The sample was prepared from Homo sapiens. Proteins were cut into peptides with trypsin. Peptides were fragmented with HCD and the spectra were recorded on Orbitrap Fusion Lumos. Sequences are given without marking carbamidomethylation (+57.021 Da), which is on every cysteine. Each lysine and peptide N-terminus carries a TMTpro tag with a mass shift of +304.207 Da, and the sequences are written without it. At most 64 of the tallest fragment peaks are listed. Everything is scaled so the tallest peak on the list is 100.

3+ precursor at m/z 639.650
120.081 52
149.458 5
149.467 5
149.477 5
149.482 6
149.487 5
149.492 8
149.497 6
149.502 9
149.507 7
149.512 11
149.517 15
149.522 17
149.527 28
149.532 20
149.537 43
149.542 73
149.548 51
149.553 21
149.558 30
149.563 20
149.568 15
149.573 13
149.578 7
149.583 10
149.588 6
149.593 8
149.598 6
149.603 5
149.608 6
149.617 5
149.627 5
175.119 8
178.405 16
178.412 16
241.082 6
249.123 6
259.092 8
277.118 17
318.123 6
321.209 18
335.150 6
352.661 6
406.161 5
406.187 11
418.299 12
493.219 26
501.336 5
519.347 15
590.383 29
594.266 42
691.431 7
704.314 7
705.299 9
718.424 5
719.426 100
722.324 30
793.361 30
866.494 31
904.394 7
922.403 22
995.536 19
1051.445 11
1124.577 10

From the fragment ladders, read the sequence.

The 3+ precursor at m/z 639.650 corresponds to a neutral mass of 1915.928 Da.

y ladder, starting at 19.018 for water plus a proton, read from the C-terminus:
y1 175.119: +156.101 = R
y2 335.150: +160.031 = C(+57.02)
y3 406.187: +71.037 = A
y4 493.219: +87.032 = S
y5 594.266: +101.047 = T
y6 722.324: +128.058 = Q
y7 793.361: +71.037 = A
y8 922.403: +129.042 = E
y9 1051.445: +129.042 = E
What remains between the final y ion and the whole peptide (MH+)? 865.49 = an unassigned stretch

b-ion ladder, read starting at the N-terminus, from a single proton (1.007):
b1 418.299: +417.292 = L/I with the terminal +304.21
b2 519.347: +101.048 = T
b3 590.383: +71.036 = A
b4 719.426: +129.043 = E
b5 866.494: +147.068 = F
b6 995.536: +129.042 = E
b7 1124.577: +129.041 = E

Assigned peptide LTAEFEEAQTSACR, theoretical mass 1915.927 Da. Telling L from I takes more than these masses.

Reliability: almost certain
Peak identities:
y1	175.119
y2	335.150
y3	406.187
y4	493.219
y5	594.266
y6	722.324
y7	793.361
y8	922.403
y9	1051.445
b1	418.299
b2	519.347
b3	590.383
b4	719.426
b5	866.494
b6	995.536
b7	1124.577
y2-NH3	318.123
y6-H2O	704.314
y6-NH3	705.299
y6-H2O^2	352.661
y8-H2O	904.394
b2-H2O	501.336
a4	691.431
internal EE-H2O	241.082
internal EF-CO	249.123
internal EE	259.092
internal EF	277.118
internal EFE	406.161
imm F	120.081